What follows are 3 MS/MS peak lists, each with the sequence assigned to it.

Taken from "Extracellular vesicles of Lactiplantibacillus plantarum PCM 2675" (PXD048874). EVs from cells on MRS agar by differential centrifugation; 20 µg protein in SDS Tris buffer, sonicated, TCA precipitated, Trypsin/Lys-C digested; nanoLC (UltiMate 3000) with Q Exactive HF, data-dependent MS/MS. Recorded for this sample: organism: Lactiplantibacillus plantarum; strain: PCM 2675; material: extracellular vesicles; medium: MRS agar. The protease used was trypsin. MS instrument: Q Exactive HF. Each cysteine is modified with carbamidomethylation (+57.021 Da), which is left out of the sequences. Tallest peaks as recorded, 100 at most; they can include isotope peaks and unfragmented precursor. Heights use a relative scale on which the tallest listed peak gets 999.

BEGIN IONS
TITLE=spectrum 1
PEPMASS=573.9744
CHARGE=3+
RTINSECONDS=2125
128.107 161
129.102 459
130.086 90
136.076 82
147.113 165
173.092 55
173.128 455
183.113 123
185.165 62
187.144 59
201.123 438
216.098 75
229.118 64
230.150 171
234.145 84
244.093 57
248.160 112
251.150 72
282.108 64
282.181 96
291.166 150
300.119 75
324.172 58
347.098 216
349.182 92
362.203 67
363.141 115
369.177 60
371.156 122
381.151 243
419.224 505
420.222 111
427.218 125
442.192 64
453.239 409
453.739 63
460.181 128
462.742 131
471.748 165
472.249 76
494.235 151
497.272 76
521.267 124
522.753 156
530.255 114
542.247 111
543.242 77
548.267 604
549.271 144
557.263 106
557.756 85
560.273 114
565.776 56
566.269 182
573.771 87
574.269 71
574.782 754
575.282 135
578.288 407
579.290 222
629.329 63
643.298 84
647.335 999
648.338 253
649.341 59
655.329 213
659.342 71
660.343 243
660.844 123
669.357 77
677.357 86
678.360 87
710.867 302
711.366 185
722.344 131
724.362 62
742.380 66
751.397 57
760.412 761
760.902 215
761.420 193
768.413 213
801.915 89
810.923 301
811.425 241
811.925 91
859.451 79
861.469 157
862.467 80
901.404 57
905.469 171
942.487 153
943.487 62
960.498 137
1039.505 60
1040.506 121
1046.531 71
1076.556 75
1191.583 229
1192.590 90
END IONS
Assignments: y1-H2O 129.10; y1-NH3 130.09; y1 147.11; y4-NH3(2+) 173.09; a2 173.13; b2-H2O 183.11; b2 201.12; NT internal 216.10; VE internal 229.12; TK internal 230.15; y2 234.15; b3-H2O 282.18; y3 291.17; y7(2+) 324.17; y4 362.20; y5 419.22; b9-H2O(2+) 471.75; b9-H2O(2+) M+1 472.25; y6-H2O 530.26; y6 548.27; y6 M+1 549.27; y7-H2O 629.33; y7 647.34; y7 M+1 648.34; y7 M+2 649.34; y13(2+) 660.34; y13(2+) M+1 660.84; y14(2+) 710.87; y14(2+) M+1 711.37; y15-H2O(2+) 751.40; y8 760.41; y8 M+1 761.42; y16-H2O(2+) 801.92; y16(2+) 810.92; y16(2+) M+1 811.43; y16(2+) M+2 811.93; b8 859.45; y9 861.47; y9 M+1 862.47; b9-H2O 942.49; b9-H2O M+1 943.49; b9 960.50; y11 1076.56; y12 1191.58; y12 M+1 1192.59
Sequence: VTVTKDNTTIVEGAGSK
ID confidence: 0.99

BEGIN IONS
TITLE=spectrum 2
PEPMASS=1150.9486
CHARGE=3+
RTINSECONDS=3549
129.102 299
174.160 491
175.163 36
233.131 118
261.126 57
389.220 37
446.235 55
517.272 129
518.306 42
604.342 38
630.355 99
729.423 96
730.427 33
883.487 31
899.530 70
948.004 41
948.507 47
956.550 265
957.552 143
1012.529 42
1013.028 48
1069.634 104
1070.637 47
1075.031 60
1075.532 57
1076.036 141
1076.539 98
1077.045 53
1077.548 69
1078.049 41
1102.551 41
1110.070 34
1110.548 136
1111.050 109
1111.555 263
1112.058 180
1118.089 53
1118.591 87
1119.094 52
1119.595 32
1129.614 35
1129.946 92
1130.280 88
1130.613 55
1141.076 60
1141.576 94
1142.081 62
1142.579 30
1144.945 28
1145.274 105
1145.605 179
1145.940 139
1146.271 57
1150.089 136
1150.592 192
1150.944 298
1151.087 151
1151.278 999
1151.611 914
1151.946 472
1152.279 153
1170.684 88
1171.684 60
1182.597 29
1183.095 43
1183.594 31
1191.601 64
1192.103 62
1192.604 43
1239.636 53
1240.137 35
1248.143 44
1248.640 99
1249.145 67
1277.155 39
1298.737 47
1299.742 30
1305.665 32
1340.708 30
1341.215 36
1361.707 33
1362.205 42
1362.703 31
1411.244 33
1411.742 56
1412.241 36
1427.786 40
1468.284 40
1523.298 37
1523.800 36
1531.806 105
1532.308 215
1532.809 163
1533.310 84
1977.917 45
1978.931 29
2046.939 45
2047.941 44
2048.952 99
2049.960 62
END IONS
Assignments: y1-H2O 129.10; a2 233.13; b2 261.13; b3 389.22; y4 446.24; y5 517.27; y6 630.36; y7 729.42; y7 M+1 730.43; b15(2+) 883.49; y9 899.53; b16(2+) 948.00; b16(2+) M+1 948.51; y10 956.55; y10 M+1 957.55; b17(2+) 1012.53; b17(2+) M+1 1013.03; y11 1069.63; y11 M+1 1070.64; precursor-CH4SO(3+) 1129.61; precursor-CH4SO(3+) M+1 1129.95; precursor-CH4SO(3+) M+2 1130.28; precursor-CH4SO(3+) M+3 1130.61; b19(2+) 1141.08; b19(2+) M+1 1141.58; b19(2+) M+2 1142.08; b19(2+) M+3 1142.58; precursor-H2O(3+) 1144.95; precursor-NH3(3+) 1145.27; precursor-NH3(3+) M+1 1145.61; precursor-NH3(3+) M+2 1145.94; precursor-NH3(3+) M+3 1146.27; precursor(3+) 1150.94; precursor(3+) M+1 1151.28; precursor(3+) M+2 1151.61; precursor(3+) M+3 1151.95; y12 1170.68; y12 M+1 1171.68; b20-H2O(2+) 1182.60; b20-H2O(2+) M+1 1183.10; b20-H2O(2+) M+2 1183.59; b20(2+) 1191.60; b20(2+) M+1 1192.10; b20(2+) M+2 1192.60; b21-NH3(2+) 1239.64; b21-NH3(2+) M+1 1240.14; b21(2+) 1248.14; b21(2+) M+1 1248.64; b21(2+) M+2 1249.15; y13 1298.74; y13 M+1 1299.74; y24(2+) 1340.71; y24(2+) M+1 1341.22; b24(2+) 1361.71; b24(2+) M+1 1362.21; b24(2+) M+2 1362.70; b25(2+) 1411.24; b25(2+) M+1 1411.74; b25(2+) M+2 1412.24; y14 1427.79; y28-NH3(2+) 1523.30; y28-NH3(2+) M+1 1523.80; y28(2+) 1531.81; y28(2+) M+1 1532.31; y28(2+) M+2 1532.81; y28(2+) M+3 1533.31
Sequence: M(+15.99)LKPLGDRVILQQQEEEEQTIGGIVIANNAK
ID confidence: 0.99

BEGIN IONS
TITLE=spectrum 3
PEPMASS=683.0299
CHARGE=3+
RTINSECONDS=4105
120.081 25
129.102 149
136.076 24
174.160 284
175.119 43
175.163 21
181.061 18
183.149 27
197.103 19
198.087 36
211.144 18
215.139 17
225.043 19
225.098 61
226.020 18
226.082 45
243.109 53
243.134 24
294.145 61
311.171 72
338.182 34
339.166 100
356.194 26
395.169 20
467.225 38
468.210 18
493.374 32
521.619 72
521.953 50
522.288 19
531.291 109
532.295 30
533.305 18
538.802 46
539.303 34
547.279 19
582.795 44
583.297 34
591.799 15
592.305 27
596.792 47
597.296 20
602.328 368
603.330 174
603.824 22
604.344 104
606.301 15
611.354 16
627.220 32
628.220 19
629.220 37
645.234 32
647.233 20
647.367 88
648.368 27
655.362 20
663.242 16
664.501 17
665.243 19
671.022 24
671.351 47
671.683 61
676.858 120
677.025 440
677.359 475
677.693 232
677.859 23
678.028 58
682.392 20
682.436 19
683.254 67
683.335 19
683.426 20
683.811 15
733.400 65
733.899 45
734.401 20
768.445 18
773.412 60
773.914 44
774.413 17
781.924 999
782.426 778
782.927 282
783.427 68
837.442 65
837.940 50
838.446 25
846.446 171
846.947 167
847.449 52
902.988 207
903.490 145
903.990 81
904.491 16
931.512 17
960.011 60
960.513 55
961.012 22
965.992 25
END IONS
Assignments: F immonium 120.08; Y immonium 136.08; y1 175.12; PL-CO internal 183.15; PL internal 211.14; LE-CO internal 215.14; b2-H2O 225.10; b2-NH3 226.08; b2 243.11; LE internal 243.13; b3-H2O 338.18; b3-NH3 339.17; b3 356.19; b4-H2O 467.23; b4-NH3 468.21; y8(2+) 538.80; y8(2+) M+1 539.30; y14(3+) 602.33; y5-NH3 655.36; y10(2+) 676.86; precursor-H2O(3+) 677.03; precursor-H2O(3+) M+1 677.36; precursor-H2O(3+) M+2 677.69; precursor-H2O(3+) M+3 678.03; y11(2+) 733.40; y11(2+) M+1 733.90; y11(2+) M+2 734.40; y6-NH3 768.45; y12-NH3(2+) 773.41; y12-NH3(2+) M+1 773.91; y12-NH3(2+) M+2 774.41; y12(2+) 781.92; y12(2+) M+1 782.43; y12(2+) M+2 782.93; y12(2+) M+3 783.43; y13-H2O(2+) 837.44; y13-H2O(2+) M+1 837.94; y13-H2O(2+) M+2 838.45; y13(2+) 846.45; y13(2+) M+1 846.95; y13(2+) M+2 847.45; y14(2+) 902.99; y14(2+) M+1 903.49; y14(2+) M+2 903.99; y14(2+) M+3 904.49; y7-NH3 931.51; y15(2+) 960.01; y15(2+) M+1 960.51; y15(2+) M+2 961.01
Sequence: QNLEPLFEQYINNLRR
ID confidence: 0.98